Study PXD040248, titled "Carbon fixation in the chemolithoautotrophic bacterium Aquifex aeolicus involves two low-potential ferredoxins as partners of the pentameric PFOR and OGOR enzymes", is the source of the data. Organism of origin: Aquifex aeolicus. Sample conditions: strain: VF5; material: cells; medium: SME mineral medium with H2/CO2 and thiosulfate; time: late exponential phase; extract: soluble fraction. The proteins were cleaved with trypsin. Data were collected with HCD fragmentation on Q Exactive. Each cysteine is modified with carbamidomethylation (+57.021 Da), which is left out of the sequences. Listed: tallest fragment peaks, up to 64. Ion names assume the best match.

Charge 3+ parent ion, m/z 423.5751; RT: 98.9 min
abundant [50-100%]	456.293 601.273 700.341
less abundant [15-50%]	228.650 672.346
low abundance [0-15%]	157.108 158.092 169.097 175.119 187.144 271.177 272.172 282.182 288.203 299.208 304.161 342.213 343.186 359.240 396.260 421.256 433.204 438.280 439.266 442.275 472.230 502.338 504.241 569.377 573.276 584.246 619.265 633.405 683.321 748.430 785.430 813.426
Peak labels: 157.108 is y(1)-H2O; 158.092 is y(1)-NH3; 169.097 is internal-PA; 175.119 is y(1); 228.650 is y(4)++; 271.177 is y(2)-NH3; 282.182 is internal-IPA; 288.203 is y(2); 342.213 is y(3)-NH3; 343.186 is b(2); 359.240 is y(3); 438.280 is y(4)-H2O; 439.266 is y(4)-NH3; 456.293 is y(4); 472.230 is b(3); 569.377 is y(5); 573.276 is a(4); 584.246 is b(4)-NH3; 601.273 is b(4); 672.346 is a(5); 700.341 is b(5); 785.430 is a(6); 813.426 is b(6)
Top hit: RWEEVIPALR
How sure: secure, 99%
Chemical formula: C58H93N17O15
Calculated monoisotopic mass: 1267.7037 Da
Mass error: -0.2 ppm
Bonds covered: 8 of 9
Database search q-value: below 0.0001
From protein: 5-methyltetrahydropteroyltriglutamate--homocysteine methyltransferase (metE, O67606)
Neutral mass: 1267.703 Da
Order not fixed by the main ion series: R1-W2